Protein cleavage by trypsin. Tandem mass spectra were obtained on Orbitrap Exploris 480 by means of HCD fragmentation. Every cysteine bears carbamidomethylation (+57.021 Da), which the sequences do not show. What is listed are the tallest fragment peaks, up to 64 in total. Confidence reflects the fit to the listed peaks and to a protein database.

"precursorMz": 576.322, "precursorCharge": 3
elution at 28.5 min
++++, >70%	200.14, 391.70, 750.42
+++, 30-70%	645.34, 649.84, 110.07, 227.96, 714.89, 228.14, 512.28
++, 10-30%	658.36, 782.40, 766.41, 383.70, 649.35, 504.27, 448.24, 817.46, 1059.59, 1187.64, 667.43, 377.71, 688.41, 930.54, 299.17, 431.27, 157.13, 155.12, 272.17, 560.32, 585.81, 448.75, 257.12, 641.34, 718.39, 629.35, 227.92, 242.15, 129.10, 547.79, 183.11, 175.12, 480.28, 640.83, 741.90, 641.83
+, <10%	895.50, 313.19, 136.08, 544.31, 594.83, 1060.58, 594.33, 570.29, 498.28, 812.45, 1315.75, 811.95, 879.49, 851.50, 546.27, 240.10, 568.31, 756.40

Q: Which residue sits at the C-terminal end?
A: Arginine (R)

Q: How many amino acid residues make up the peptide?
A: Residues: 14.

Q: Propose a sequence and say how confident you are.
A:
1. NIAIQQELEKEKQR (99%)

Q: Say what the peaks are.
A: 175.12 y1; 200.14 a2; 228.14 b2; 242.15 int IQ; 257.12 int QQ; 299.17 b3; 313.19 int AIQ; 431.27 y3; 560.32 y4; 585.81 y9-NH3++; 594.33 y9++; 594.83 y9++ 13C; 649.35 y10-H2O++; 649.84 y10-NH3++; 658.36 y10++; 688.41 y5; 714.89 y11++; 741.90 y12-NH3++; 750.42 y12++; 817.46 y6; 930.54 y7; 1059.59 y8; 1187.64 y9

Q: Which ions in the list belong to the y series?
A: y1, y3, y4, y5, y6, y7, y8, y9, y10, y11 and y12.

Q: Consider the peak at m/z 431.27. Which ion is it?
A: Ion: y3. m/z: 431.27. Corresponds to the last 3 residues (KQR), charge 1+.

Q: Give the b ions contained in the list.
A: b2 and b3.